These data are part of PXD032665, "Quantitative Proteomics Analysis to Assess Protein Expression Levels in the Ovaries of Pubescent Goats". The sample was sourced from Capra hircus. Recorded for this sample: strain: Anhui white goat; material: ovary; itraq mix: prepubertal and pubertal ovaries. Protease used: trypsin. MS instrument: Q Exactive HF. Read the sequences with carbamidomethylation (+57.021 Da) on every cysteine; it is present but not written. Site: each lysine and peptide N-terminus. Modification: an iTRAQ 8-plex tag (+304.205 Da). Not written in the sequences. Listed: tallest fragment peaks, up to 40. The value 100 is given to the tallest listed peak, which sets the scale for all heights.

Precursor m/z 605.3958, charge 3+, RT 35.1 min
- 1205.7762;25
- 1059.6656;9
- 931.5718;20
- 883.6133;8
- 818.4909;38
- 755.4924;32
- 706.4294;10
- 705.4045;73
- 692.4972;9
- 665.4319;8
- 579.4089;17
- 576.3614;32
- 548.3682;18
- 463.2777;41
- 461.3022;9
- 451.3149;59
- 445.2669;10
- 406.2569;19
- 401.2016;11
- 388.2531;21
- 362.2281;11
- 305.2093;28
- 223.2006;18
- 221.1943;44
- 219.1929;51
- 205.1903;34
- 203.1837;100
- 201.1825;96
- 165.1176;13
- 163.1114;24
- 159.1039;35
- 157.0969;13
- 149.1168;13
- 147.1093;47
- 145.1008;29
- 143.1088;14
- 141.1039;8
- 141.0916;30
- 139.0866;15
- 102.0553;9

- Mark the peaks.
  imm E 102.0553 | cleaved tag 305.2093 | b1 406.2569 | b2-H2O 445.2669 | y1 451.3149 | b2 463.2777 | a3 548.3682 | b3 576.3614 | b4 705.4045 | b5 818.4909 | y2 883.6133 | b6 931.5718

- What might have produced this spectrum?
    TGIEIIKK	99%